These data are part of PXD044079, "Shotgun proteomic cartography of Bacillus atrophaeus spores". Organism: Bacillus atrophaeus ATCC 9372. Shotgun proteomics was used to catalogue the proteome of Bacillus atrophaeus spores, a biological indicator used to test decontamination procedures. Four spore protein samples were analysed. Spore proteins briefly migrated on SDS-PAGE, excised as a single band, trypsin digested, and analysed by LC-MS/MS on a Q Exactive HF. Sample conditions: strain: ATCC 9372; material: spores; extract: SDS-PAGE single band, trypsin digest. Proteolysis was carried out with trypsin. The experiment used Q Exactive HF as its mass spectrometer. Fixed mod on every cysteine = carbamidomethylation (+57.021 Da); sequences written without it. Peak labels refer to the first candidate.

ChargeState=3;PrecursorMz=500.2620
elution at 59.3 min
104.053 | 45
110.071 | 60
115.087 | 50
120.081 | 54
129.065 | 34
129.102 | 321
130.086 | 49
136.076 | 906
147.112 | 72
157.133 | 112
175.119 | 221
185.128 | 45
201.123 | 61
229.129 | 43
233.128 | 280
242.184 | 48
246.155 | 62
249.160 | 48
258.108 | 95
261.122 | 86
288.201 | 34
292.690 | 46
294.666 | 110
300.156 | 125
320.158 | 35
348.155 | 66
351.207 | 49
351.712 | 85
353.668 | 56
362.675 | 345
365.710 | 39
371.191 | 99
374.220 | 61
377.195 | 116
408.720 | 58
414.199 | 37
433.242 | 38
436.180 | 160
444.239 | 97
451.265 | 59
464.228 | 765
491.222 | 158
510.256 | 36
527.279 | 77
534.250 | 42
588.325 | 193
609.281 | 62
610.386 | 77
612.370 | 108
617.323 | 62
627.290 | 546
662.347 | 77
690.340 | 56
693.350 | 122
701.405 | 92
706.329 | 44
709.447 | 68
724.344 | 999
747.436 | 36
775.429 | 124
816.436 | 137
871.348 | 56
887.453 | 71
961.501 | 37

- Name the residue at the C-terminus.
  Arginine [R].

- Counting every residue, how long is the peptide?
  A total of 12 residues.

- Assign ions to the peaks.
  y1 +R 175.119, y2 +A 246.155, y3 +M 377.195, y4 +S 464.228, y5 +Y 627.290, y6 +P 724.344, y6^2 362.675, y11^2 693.350, b2 +IK 242.184, b5 +QEL 612.370, b6 +Y 775.429, y2-NH3 229.129, y5-H2O 609.281, y6-H2O 706.329, y6-H2O^2 353.668, a6 747.436, internal YP-CO 233.128, internal QE 258.108, internal YP 261.122, internal PYS 348.155, internal QEL 371.191, immonium M 104.053, immonium Y 136.076

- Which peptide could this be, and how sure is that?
  1. IKQELYPYSMAR, probability 99%